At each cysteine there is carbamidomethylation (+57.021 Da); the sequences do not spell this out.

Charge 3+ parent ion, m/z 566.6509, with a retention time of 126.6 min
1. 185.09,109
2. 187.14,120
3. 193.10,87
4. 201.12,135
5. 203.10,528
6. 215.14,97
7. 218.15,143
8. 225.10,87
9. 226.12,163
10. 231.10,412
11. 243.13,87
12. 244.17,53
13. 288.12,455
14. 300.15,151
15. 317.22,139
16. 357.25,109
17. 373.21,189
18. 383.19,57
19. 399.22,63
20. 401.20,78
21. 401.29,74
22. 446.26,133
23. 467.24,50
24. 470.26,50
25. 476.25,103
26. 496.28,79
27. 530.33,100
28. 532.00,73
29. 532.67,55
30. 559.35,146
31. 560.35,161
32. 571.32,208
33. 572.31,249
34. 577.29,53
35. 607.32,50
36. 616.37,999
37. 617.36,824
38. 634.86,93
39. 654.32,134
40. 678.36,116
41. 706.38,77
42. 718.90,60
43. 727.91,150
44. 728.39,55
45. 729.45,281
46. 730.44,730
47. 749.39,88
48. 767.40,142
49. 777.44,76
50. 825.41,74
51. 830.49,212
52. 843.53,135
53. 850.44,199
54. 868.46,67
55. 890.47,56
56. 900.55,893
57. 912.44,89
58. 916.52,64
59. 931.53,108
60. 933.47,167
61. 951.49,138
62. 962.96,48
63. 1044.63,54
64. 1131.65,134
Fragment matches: y6 at 616.37, y7 at 729.45, y8 at 830.49, b8-H2O at 850.44, int. TTLG at 373.21, b2-H2O at 226.12, int. GLE at 300.15, y14^2 at 727.91, y5 at 559.35, y2 at 218.15, b7 at 767.40, y3 at 317.22, b9-H2O at 951.49, y2-NH3 at 201.12, y11 at 1131.65, b6 at 654.32, y4 at 446.26, y9 at 931.53, b9-H2O^2 at 476.25, y12^2 at 634.86, b7-H2O at 749.39, y15^2 at 777.44, b8 at 868.46, int. GLEV at 399.22, y14-H2O^2 at 718.90, y10 at 1044.63
Top hit: [Carbamyl]-TVVSHSLTTLGLEVAK
ID confidence: 99%
Other possibilities: none in contention
Formula: C74H128N20O25; Monoisotopic mass: 1696.9360 Da; Mass error: -3.0 ppm; Protein: Lamina-associated polypeptide 2, isoform alpha (TMPO, P42166); Taxon: Homo sapiens; Observed mass: 1696.931 Da

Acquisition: The material is from Homo sapiens. The enzyme used for digestion was trypsin. Acquired with HCD fragmentation.